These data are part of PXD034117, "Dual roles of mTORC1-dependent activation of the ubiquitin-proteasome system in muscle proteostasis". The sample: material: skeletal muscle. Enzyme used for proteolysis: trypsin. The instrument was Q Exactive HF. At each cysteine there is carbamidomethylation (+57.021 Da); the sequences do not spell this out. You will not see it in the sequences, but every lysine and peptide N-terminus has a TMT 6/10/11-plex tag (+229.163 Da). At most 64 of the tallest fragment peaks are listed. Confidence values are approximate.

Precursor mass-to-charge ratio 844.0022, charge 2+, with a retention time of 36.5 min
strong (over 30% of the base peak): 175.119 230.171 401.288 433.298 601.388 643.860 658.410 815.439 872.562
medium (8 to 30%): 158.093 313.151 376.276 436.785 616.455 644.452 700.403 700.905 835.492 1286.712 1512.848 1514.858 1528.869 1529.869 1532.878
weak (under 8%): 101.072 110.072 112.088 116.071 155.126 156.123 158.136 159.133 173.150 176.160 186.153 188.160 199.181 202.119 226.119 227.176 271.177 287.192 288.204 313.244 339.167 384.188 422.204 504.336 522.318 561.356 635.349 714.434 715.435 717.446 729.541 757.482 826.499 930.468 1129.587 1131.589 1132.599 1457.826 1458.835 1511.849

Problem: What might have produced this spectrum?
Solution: GKLDGNQDLIR [very high, 99%]

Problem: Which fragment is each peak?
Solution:
175.119 → y1
288.204 → y2
401.288 → y3
815.439 → y7
930.468 → y8
700.905 → y10++
287.192 → b1
644.452 → b2
872.562 → b4
522.318 → b6++
1286.712 → b8
643.860 → b8++
700.403 → b9++
158.093 → y1-NH3
271.177 → y2-NH3
635.349 → b8-NH3++
616.455 → a2
729.541 → a3
835.492 → precursor-NH3++
199.181 → internal LI-CO
227.176 → internal LI
101.072 → immonium Q
112.088 → immonium R-NH3
230.171 → whole tag